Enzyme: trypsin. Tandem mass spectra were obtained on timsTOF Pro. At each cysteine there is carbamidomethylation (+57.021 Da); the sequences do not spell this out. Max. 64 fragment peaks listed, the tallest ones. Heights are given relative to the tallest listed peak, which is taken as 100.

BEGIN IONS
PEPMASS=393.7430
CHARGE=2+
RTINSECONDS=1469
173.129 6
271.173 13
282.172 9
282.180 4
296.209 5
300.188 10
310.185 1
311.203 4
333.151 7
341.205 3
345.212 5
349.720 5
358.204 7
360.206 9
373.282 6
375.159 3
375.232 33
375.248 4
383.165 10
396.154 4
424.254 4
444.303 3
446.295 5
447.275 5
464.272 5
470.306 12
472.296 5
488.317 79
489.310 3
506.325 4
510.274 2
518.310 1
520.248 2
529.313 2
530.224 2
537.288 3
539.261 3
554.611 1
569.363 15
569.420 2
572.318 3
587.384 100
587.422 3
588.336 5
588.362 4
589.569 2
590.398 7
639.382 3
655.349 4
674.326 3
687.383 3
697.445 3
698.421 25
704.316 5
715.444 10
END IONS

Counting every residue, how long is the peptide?
Its length is 7 residues.

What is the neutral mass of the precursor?
(m/z − 1.00728) × 2 = 785.471 Da.

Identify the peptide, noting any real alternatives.
AQVISIR
Chance of being right: 0.95

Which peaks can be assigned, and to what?
271.173 a3, 349.720 y6-NH3++, 358.204 y3-NH3, 375.232 y3, 470.306 y4-H2O, 488.317 y4, 587.384 y5, 697.445 y6-H2O, 698.421 y6-NH3, 715.444 y6

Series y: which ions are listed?
y3, y4, y5 and y6.

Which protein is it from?
TonB-dependent receptor (CCNA_01830, A0A0H3CAE7), residues 112 to 118 (not unique: other genes encoding it, 1).

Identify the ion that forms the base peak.
Ion y5 is the peak at m/z 587.384: the last 5 residues (VISIR), charge 1+.